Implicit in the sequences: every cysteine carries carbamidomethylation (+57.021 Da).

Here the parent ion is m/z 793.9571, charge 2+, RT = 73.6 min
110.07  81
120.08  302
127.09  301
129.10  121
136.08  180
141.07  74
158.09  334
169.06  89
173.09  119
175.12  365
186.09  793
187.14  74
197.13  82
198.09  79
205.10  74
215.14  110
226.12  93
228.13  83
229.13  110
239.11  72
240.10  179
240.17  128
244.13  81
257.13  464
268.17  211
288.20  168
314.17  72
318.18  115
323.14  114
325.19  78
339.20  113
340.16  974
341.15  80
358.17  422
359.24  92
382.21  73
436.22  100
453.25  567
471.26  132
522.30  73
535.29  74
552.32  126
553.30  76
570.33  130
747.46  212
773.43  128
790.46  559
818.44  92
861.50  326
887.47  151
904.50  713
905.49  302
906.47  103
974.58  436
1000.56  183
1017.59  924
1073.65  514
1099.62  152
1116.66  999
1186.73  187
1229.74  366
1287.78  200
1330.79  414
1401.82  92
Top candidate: NAATIVINPK[+43.0058]YALR
Confidence: highly likely
Formula: C71H119N21O20
Monoisotopic mass: 1585.8940 Da
Precursor error: +3.5 ppm
Bonds covered: 11 of 13
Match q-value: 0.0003
Precursor neutral mass: 1585.900 Da
Order not shown by the fragments: N1-A2, P9-K10
Fragment assignments: 136.08 (immonium Y); 158.09 (a2); 169.06 (b2-NH3); 173.09 (AT internal); 175.12 (y1); 186.09 (b2); 187.14 (TI-CO internal); 197.13 (TI-H2O internal); 215.14 (TI internal); 226.12 (AAT-H2O internal); 228.13 (IN internal); 229.13 (a3); 239.11 (b3-H2O); 240.10 (b3-NH3); 244.13 (AAT internal); 257.13 (b3); 288.20 (y2); 325.19 (INP internal); 340.16 (b4-H2O); 341.15 (b4-NH3); 358.17 (b4); 359.24 (y3); 453.25 (b5-H2O); 471.26 (b5); 522.30 (y4); 552.32 (b6-H2O); 553.30 (b6-NH3); 570.33 (b6); 773.43 (y6-NH3); 790.46 (y6); 887.47 (y7-NH3); 904.50 (y7); 1000.56 (y8-NH3); 1017.59 (y8); 1099.62 (y9-NH3); 1116.66 (y9); 1229.74 (y10); 1330.79 (y11); 1401.82 (y12)

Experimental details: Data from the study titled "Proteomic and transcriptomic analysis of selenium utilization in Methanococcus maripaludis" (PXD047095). The sample is from Methanococcus maripaludis. enzyme=trypsin. Instrument and fragmentation method: Q Exactive, HCD.